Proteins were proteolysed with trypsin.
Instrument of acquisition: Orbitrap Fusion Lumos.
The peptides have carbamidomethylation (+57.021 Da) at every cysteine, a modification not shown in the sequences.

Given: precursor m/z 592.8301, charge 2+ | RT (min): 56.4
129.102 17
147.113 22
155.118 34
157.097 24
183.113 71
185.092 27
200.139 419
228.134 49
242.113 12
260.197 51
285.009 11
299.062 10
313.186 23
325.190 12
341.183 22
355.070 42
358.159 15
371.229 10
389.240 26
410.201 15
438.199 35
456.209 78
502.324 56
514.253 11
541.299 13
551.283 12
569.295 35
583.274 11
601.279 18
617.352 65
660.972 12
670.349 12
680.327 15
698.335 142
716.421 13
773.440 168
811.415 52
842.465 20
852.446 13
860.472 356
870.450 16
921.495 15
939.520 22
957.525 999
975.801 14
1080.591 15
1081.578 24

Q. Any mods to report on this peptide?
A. None.

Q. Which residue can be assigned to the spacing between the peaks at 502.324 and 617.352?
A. Difference 115.028, in line with aspartate (D) (residue mass 115.027).

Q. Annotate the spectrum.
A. y(1) at 147.113 | y(2) at 260.197 | y(3) at 389.240 | y(4) at 502.324 | y(5) at 617.352 | y(6) at 716.421 | y(7) at 773.440 | y(8) at 860.472 | y(9) at 957.525 | b(2) at 228.134 | b(3) at 325.190 | y(1)-H2O at 129.102 | y(3)-H2O at 371.229 | y(8)-H2O at 842.465 | y(9)-H2O at 939.520 | b(6)-NH3 at 551.283 | a(2) at 200.139 | internal GV at 157.097 | internal PS at 185.092 | internal PSG at 242.113 | internal PSGV at 341.183 | internal DIE at 358.159 | internal PSGVD at 456.209 | internal PSGVDI at 569.295

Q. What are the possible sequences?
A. NLPSGVDIEIK, high

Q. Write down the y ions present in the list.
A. y1, y2, y3, y4, y5, y6, y7, y8 and y9.

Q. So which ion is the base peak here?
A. mz=957.525; ion=y(9); description=the last 9 residues (PSGVDIEIK), charge 1+

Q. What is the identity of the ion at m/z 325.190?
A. The ion observed at m/z 325.190 is b(3). It represents the first 3 residues (NLP), charge 1+.

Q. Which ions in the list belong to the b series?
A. b2 and b3.